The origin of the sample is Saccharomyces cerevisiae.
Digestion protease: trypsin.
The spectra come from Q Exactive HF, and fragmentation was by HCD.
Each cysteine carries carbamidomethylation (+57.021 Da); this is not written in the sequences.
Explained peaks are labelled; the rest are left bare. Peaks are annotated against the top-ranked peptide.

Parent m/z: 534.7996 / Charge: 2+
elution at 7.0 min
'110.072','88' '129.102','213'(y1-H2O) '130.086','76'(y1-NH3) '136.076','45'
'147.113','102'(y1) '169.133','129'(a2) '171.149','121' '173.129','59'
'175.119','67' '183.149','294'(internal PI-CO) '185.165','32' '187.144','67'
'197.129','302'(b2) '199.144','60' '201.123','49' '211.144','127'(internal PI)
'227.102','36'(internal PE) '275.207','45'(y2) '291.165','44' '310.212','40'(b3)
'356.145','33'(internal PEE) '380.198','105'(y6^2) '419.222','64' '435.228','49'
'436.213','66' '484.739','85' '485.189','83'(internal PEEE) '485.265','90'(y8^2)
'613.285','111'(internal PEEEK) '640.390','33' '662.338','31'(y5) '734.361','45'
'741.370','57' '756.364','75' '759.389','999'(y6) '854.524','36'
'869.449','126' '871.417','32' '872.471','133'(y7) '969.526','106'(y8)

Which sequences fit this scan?
VPIPEEEKK (99%)

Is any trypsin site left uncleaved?
1 altogether: after K8.

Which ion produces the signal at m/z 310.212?
The ion observed at m/z 310.212 is b3. It represents the first 3 residues (VPI), charge 1+.